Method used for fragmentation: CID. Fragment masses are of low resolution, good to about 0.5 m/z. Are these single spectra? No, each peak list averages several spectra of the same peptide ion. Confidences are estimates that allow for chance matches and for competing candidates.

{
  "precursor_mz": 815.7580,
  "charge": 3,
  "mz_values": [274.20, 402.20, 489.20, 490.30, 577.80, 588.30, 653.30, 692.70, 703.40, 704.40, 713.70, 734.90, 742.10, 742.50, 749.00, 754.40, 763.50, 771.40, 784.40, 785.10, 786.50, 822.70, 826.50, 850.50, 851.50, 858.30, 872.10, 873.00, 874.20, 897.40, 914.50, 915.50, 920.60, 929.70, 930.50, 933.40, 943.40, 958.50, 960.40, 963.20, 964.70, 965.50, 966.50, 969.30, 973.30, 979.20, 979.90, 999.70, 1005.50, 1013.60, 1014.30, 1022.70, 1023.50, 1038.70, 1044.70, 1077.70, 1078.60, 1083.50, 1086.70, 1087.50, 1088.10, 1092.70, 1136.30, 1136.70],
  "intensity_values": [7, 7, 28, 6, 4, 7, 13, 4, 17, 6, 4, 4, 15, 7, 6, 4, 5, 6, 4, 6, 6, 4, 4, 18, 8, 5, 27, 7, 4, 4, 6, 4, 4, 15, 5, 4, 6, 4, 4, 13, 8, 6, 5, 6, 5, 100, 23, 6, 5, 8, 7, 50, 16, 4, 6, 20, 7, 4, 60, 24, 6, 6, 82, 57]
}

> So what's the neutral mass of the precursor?
M = (m/z − 1.00728) × 3 = 2444.252 Da.

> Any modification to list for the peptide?
Yes, specifically oxidation on M3.

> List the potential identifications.
HGM[+15.9949]VIVPIGYAAQELFDVSQVR [0.99]

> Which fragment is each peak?
- y2, 274.20
- y3, 402.20
- y4, 489.20
- y4 iso1, 490.30
- b11++, 577.80
- y5, 588.30
- b6, 653.30
- y6, 703.40
- y6 iso1, 704.40
- b14++, 742.10
- y13++, 763.50
- y7, 850.50
- y7 iso1, 851.50
- b16++, 872.10
- b17++, 929.70
- y8, 963.20
- b18++, 979.20
- b19++, 1022.70
- b20-H2O++, 1077.70
- b10, 1083.50
- b20++, 1086.70
- b21++, 1136.30

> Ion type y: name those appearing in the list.
y2, y3, y4, y5, y6, y7, y8 and y13.

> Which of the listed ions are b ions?
b6, b10, b11, b14, b16, b17, b18, b19, b20 and b21.

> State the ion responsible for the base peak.
The ion b18++ accounts for m/z 979.20: the first 18 residues (HGMVIVPIGYAAQELFDV), charge 2+.

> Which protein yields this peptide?
NAD(P)H dehydrogenase (quinone) (wrbA, P0A8G6), residues 134 to 155.